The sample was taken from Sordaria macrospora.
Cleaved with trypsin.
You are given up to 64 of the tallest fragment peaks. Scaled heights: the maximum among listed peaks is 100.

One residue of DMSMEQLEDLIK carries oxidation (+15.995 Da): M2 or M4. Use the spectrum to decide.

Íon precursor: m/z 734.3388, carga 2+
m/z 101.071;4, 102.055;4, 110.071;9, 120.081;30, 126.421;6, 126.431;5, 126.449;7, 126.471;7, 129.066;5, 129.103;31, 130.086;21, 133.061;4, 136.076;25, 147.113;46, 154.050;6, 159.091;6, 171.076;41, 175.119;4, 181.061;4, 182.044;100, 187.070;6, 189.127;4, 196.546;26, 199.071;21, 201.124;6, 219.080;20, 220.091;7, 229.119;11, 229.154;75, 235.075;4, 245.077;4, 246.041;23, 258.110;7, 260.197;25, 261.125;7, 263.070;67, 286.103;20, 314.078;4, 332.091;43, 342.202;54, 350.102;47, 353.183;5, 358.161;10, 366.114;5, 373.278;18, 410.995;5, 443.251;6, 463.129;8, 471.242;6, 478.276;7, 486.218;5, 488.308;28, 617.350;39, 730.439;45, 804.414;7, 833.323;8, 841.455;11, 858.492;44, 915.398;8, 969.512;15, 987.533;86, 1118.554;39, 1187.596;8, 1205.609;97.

site: M2 | peptide: DM[Oxidation]SMEQLEDLIK. Take b2 at 263.070, b3 at 350.102 and y10 at 1205.609: this evidence fits M2 and not M4.

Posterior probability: 0.99
Assigned peaks: immonium Q (101.07), immonium E (102.06), y1-H2O (129.10), y1-NH3 (130.09), y1 (147.11), b2-CH4SO (199.07), DL-CO internal (201.12), SM internal (219.08), DL internal (229.12), a2 (235.08), ED internal (245.08), EQ internal (258.11), y2 (260.20), b2 (263.07), b3-CH4SO (286.10), b3-H2O (332.09), DLI internal (342.20), b3 (350.10), LED internal (358.16), M[Oxidation]SM internal (366.11), y3 (373.28), b4-H2O (463.13), LEDL internal (471.24), QLED internal (486.22), y4 (488.31), y5 (617.35), y6 (730.44), b7-H2O (833.32), y7 (858.49), y8 (987.53), y10-H2O (1187.60), y10 (1205.61)